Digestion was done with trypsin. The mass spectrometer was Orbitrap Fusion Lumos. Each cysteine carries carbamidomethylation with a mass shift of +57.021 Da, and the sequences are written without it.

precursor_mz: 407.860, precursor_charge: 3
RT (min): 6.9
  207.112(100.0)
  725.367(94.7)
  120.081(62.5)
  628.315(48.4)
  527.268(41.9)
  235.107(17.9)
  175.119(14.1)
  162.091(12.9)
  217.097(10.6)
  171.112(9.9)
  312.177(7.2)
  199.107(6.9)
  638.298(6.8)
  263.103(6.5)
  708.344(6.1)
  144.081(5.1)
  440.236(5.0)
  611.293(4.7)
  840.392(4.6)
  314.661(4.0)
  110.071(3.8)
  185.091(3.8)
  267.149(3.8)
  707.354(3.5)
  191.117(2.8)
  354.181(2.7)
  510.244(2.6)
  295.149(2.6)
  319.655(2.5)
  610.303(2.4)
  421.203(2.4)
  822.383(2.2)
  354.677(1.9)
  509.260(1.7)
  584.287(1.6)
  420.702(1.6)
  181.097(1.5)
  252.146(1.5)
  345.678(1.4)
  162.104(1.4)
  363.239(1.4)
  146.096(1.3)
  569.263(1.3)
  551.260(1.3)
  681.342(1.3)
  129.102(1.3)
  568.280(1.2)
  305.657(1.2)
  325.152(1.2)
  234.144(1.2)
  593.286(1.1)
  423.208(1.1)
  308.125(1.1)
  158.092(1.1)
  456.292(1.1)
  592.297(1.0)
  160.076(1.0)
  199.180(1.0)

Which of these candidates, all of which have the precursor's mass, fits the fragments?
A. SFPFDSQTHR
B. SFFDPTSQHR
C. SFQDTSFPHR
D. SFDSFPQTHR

SFFDPTSQHR (B).

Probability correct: 0.99
Marked peaks:
207.112 → a2+
725.367 → y6+
120.081 → imm. F
628.315 → y5+
527.268 → y4+
235.107 → b2+
175.119 → y1+
217.097 → b2-H2O+
171.112 → PT-CO internal
312.177 → y2+
199.107 → PT internal
263.103 → FD internal
708.344 → y6-NH3+
440.236 → y3+
611.293 → y5-NH3+
840.392 → y7+
314.661 → y5++
110.071 → imm. H
707.354 → y6-H2O+
354.181 → a3+
510.244 → y4-NH3+
295.149 → y2-NH3+
610.303 → y5-H2O+
822.383 → y7-H2O+
354.677 → y6-NH3++
509.260 → y4-H2O+
420.702 → y7++
181.097 → PT-H2O internal
305.657 → y5-H2O++
423.208 → y3-NH3+
158.092 → y1-NH3+